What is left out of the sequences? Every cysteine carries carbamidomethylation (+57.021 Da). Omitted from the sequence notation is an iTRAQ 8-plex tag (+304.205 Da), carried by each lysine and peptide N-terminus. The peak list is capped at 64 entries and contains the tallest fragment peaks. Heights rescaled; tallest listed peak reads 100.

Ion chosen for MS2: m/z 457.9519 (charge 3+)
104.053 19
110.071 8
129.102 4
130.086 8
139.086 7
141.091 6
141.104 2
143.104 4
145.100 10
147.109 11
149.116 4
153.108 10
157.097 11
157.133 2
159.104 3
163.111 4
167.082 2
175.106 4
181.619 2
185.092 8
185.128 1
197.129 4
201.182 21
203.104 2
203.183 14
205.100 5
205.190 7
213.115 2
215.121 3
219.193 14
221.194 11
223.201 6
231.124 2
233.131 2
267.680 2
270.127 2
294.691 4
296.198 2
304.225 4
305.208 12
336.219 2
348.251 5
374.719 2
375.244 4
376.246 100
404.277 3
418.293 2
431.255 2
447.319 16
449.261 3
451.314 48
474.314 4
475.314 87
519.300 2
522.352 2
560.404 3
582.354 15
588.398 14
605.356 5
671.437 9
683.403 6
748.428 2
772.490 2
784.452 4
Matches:
1. AVITTMK, probability 0.99
Modifications: only the fixed ones | Monoisotopic mass: 1370.8417 Da | Protein match: 3-ketodihydrosphingosine reductase (KDSR, A0A452FG85) | Position in protein: 155-161 | Taxon: Capra hircus | Observed mass: 1370.834 Da | Order not shown by the fragments: none
Annotated peaks: 104.05 is Imm-M, 305.21 is tag ion, 348.25 is a1+, 376.25 is b1+, 447.32 is a2+, 451.31 is y1+, 475.31 is b2+, 560.40 is a3+, 582.35 is y2+, 588.40 is b3+, 671.44 is b4-H2O+, 683.40 is y3+, 772.49 is b5-H2O+, 784.45 is y4+

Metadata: organism=Capra hircus. Conditions of this sample: strain: Anhui white goat; material: ovary; itraq mix: prepubertal and pubertal ovaries. Digestion protease: trypsin. The instrument was Q Exactive HF.